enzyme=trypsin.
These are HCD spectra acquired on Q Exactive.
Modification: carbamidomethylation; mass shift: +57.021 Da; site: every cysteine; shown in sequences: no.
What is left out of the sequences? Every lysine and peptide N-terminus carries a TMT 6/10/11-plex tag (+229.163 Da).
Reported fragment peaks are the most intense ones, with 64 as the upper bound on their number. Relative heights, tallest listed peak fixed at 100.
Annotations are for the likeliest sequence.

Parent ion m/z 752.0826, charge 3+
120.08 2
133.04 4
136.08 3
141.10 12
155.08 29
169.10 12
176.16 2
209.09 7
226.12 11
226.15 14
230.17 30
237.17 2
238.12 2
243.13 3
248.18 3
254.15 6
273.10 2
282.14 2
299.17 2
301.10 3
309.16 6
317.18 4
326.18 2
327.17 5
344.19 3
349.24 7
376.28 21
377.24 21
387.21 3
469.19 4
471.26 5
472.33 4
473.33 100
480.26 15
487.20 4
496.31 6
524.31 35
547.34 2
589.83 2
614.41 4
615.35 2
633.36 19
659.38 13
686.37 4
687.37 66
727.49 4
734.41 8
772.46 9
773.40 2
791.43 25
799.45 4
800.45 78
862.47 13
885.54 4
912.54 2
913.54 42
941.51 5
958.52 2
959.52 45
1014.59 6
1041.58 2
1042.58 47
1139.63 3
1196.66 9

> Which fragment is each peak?
immonium F: 120.08
immonium C(cam): 133.04
immonium Y: 136.08
PA-CO internal: 141.10
PG internal: 155.08
PA internal: 169.10
PAG internal: 226.12
whole tag: 230.17
y2++: 237.17
LE internal: 243.13
PGV internal: 254.15
y3++: 317.18
PAGT internal: 327.17
a1: 349.24
y1: 376.28
b1: 377.24
y5-H2O++: 387.21
y7-H2O++: 471.26
y2: 473.33
y7++: 480.26
PAGTC internal: 487.20
a2: 496.31
b2: 524.31
y3-H2O: 615.35
y3: 633.36
a3: 659.38
b3: 687.37
y4: 734.41
a4: 772.46
y5: 791.43
b4: 800.45
y6: 862.47
a5: 885.54
b5: 913.54
y7-H2O: 941.51
y7: 959.52
a6: 1014.59
b6: 1042.58
b7: 1139.63
b8: 1196.66

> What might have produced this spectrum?
FFYLLEPGVPAGTCPK [99%]